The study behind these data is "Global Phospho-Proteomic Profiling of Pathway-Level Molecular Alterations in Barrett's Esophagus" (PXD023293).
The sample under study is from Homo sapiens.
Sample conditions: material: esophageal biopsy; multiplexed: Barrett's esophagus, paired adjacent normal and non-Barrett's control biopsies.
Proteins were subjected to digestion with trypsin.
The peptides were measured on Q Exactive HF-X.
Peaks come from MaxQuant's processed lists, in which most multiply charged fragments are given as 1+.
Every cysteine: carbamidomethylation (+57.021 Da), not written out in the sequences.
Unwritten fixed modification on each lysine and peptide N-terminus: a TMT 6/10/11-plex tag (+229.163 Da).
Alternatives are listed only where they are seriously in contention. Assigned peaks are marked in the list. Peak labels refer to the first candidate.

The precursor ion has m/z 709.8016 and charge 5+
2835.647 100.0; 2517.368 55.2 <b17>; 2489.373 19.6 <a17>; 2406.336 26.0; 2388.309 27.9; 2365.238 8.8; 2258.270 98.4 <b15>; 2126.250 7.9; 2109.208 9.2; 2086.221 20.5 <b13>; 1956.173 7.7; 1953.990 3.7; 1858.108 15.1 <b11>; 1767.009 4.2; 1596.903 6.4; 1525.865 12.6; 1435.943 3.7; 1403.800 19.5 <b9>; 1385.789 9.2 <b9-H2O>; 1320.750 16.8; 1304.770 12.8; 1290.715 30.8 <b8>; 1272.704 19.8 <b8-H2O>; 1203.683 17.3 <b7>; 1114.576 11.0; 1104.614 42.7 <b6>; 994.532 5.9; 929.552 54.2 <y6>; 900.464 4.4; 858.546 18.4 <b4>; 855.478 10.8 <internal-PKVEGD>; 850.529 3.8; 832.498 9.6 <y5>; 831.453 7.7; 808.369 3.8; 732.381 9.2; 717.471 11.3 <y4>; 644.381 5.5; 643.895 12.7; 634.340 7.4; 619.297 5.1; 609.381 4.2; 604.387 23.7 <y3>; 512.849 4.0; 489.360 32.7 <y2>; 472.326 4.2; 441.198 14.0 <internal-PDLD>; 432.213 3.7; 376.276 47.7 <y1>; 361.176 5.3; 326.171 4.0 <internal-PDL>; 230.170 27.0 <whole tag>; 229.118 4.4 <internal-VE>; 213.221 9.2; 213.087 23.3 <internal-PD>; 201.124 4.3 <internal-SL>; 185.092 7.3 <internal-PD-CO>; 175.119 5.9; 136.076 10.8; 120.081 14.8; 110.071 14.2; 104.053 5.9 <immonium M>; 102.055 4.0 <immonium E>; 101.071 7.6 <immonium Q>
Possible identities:
  VKGDMDVSLPKVEGDMQVPDLDIK (confident, 99%)
Molecular formula: C145[13C]16H270N32[15N]4O47S2; Monoisotopic mass: 3543.9704 Da; Error: +0.4 ppm; Intensity explained: 62%; Backbone bonds with an ion: 15 of 23; Taxon: Homo sapiens; Precursor neutral mass: 3543.972 Da; Residues whose order the peaks leave open: V1-D4, M5-D6, P10-K11, V12-E13, G14-D15, M16-Q17